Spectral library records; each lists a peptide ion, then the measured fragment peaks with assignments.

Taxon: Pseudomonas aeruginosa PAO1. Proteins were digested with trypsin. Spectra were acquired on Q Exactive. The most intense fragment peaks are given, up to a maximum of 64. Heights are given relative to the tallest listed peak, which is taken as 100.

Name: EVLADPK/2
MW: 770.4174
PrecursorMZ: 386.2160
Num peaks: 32
70.066 9 immonium P
72.081 8 immonium V
84.045 3 immonium E-H2O
84.081 6 immonium K-NH3
86.097 67 immonium L/I
101.107 3 immonium K
102.055 3 a1
129.102 10 y1-H2O
130.086 2 y1-NH3
147.113 10 y1
157.134 3 LA-CO internal
175.119 2
183.113 31
185.128 4 LA internal
201.123 26 a2
211.108 6 b2-H2O
215.139 4
226.155 10 y2-H2O
229.118 7 b2
243.134 2
244.165 100 y2
272.160 4 y5²⁺
290.116 1
300.155 14 LAD internal
324.191 11 b3-H2O
342.202 2 b3
359.193 4 y3
417.220 2
430.230 13 y4
530.305 5
543.314 13 y5
659.349 2
Reliability: 99%

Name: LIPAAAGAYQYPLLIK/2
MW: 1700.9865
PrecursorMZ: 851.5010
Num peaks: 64
129.102 10 y1-H2O
130.086 8 y1-NH3
136.075 9 immonium Y
141.102 41 PA-CO internal
147.112 19 y1
169.097 75 PA internal
175.118 7
186.123 6
199.180 45 a2
200.102 5 AAG internal
210.025 5
211.144 6 IP internal
227.174 19 b2
240.133 100 PAA internal
260.196 18 y2
271.139 8 AAAG internal
283.175 17
292.127 7 YQ internal
297.155 6
311.170 45 PAAA internal
324.227 13 b3
325.224 5
340.196 6
353.218 10 IPAA internal
363.164 5 AYQ internal
368.192 16 PAAAG internal
373.280 11 y3
388.241 5
411.233 11
424.254 14
437.311 5 PLLI internal
439.229 27 PAAAGA internal
466.301 5 b5
495.737 6
503.266 5
574.299 6
583.416 66 y5
602.291 12
728.441 6
730.347 11
738.415 54 y14²⁺
746.479 32 y6
857.516 8 y7-NH3
865.416 5
874.537 21 y7
891.498 5
893.417 21
906.474 6
1019.547 5
1037.601 50 y8
1074.572 6
1075.562 8
1103.551 11
1104.569 8
1108.637 25 y9
1165.658 77 y10
1174.631 7
1216.631 10 b12
1236.695 53 y11
1307.731 41 y12
1329.721 5 b13
1378.772 15 y13
1379.758 10
1475.821 25 y14
Reliability: 99%

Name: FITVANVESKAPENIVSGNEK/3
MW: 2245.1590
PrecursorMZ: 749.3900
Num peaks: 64
173.128 14
175.119 16
178.053 17
186.087 8
186.123 16
199.108 16
201.123 62
210.025 90
214.118 13
227.102 25
229.118 21
233.164 67 a2
261.159 24 b2
270.109 4
285.156 7 VAN internal
344.197 16 b3-H2O
352.673 27
362.206 12 b3
399.150 10
447.219 9 y4
465.721 11
476.247 14
534.252 24 y5
607.287 11
621.355 7
633.318 21 y6
668.340 8
675.368 7
700.369 8 y20³⁺
704.339 100
719.341 11
734.342 4
740.839 7
746.406 8 y7
751.381 5 y14²⁺
797.378 11
800.910 8 y15²⁺
806.370 12
833.381 9
857.935 12 y16²⁺
860.451 7 y8
863.908 10
893.456 17 y17²⁺
900.478 12 b17²⁺
919.448 29
928.423 16
930.435 51
942.987 7 y18²⁺
960.440 16
993.509 22 y19²⁺
994.006 33 y19²⁺ iso1
1009.962 42
1059.488 9
1086.540 52 y10
1089.484 10
1157.580 20 y11
1188.556 24
1241.684 7
1289.603 4
1317.596 41
1372.705 10 y13
1459.764 4
1460.749 7
1543.700 14
Reliability: 90%

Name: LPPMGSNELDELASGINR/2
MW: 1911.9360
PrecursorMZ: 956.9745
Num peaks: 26
175.119 5 y1
178.054 2
183.149 24 a2
201.105 2
210.025 13
211.144 13 b2
326.151 3 PPM internal
528.210 3
546.299 4 y5
617.334 3 y6
696.362 4
851.905 19 y16²⁺
856.889 10
859.465 10 y8
891.442 3
891.926 4 y17-NH3²⁺
900.430 100 y17²⁺
937.547 5
948.478 11
974.502 5 y9
1087.578 8 y10
1300.601 3
1417.681 3 y13
1474.716 10 y14
1605.748 4 y15
1702.807 52 y16
Reliability: 99%

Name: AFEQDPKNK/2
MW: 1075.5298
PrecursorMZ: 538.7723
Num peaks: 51
84.045 3 immonium E-H2O
84.081 5 immonium K-NH3
91.058 5
120.081 52 immonium F
129.102 14 y1-H2O
147.113 10 y1
149.045 12
167.055 29
169.052 6
191.118 100 a2
192.008 6
210.019 7
219.112 49 b2
222.121 4
223.065 6
226.155 17 PK internal
239.096 5
240.096 6
243.654 3 y4²⁺
246.055 6
249.123 5 FE-CO internal
261.155 17 y2
277.118 7 FE internal
281.051 6
283.048 12
290.081 11
299.061 63
301.059 83
341.182 6 DPK internal
345.977 4
346.973 10
348.155 5 b3
355.125 7
359.029 5
361.028 12
416.038 6
417.033 31
420.712 6 y7-H2O²⁺
429.719 11 y7²⁺
468.293 6 y4-H2O
485.242 4
486.303 84 y4
503.252 20 y8²⁺
505.107 5
601.332 4 y5
712.368 12 y6-NH3
729.391 18 y6
840.420 11 y7-H2O
841.406 6 y7-NH3
858.438 33 y7
859.418 10
Reliability: 99%